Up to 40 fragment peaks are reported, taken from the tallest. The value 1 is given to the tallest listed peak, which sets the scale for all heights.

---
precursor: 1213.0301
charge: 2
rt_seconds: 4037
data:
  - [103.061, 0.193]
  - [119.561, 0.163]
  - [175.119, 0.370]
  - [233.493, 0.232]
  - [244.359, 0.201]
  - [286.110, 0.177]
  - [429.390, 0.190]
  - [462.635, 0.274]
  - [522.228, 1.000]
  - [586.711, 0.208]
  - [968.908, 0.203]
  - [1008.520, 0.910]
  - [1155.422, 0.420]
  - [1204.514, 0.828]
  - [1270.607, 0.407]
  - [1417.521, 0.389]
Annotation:
m/z 175.119: y1
m/z 1008.520: y8
m/z 1270.607: y10
m/z 522.228: b4
m/z 1155.422: b10
m/z 1417.521: b12
m/z 1204.514: precursor-NH3++
Peptide: RYSDESGNMDFDNFISC(+57.02)LVR
Probability correct: 60%

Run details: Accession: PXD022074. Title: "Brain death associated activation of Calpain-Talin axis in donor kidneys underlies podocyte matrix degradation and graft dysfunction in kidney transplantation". Taxonomy: Homo sapiens. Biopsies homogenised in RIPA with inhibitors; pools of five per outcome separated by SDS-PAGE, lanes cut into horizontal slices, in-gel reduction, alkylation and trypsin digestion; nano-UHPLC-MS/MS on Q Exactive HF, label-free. The sample: run type: fraction series; material: kidney cortex biopsy, pooled; fraction: gel slice 18. Enzyme used for proteolysis: trypsin. Note that the instrument was Q Exactive HF.